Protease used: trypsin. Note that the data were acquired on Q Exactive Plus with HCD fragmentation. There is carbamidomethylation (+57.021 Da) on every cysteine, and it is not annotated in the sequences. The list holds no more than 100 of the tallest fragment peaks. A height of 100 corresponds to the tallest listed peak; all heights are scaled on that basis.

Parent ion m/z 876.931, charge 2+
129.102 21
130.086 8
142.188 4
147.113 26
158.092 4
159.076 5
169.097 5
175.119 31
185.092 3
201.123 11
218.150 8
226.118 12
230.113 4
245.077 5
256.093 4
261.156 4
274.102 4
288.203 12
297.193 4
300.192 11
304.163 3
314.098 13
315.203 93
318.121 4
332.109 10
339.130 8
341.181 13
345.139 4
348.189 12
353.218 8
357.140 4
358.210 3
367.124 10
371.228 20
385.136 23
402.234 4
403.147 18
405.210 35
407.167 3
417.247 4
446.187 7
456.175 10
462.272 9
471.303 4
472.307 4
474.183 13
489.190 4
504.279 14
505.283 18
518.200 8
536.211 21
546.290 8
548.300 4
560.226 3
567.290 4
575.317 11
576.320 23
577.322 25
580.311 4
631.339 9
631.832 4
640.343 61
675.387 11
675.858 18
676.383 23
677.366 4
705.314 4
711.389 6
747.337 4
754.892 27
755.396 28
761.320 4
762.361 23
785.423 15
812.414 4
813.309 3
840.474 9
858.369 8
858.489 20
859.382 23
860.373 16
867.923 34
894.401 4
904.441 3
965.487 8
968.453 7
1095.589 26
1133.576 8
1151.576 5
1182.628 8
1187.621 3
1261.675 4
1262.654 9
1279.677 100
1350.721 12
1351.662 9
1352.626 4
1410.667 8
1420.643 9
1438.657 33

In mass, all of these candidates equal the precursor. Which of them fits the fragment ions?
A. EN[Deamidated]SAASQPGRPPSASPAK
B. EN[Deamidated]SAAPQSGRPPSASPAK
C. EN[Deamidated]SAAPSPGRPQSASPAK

Choice C (EN[Deamidated]SAAPSPGRPQSASPAK).

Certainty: 99%
Peak assignments:
ion	m/z
y1-H2O	129.102
y1-NH3	130.086
y1	147.113
SA internal	159.076
AP internal	169.097
PS internal	185.092
y2-NH3	201.123
y2	218.150
PQ internal	226.118
SAA internal	230.113
b2	245.077
N[Deamidated]SA-H2O internal	256.093
N[Deamidated]SA internal	274.102
y3-H2O	297.193
b3-H2O	314.098
y3	315.203
b3	332.109
N[Deamidated]SAA internal	345.139
b4-H2O	385.136
y4	402.234
b4	403.147
a5	446.187
b5-H2O	456.175
b5	474.183
y11 2+	548.300
y13-H2O 2+	631.339
y13-NH3 2+	631.832
y13 2+	640.343
y14 2+	675.858
y15 2+	711.389
y16 2+	754.892
y16 2+ isotope	755.396
y8	785.423
y17 2+	812.414
precursor-H2O 2+	867.923
b10	968.453
y11	1095.589
y12	1182.628
y13-H2O	1261.675
y13-NH3	1262.654
y13	1279.677
y14	1350.721
a15	1410.667
b15-H2O	1420.643
b15	1438.657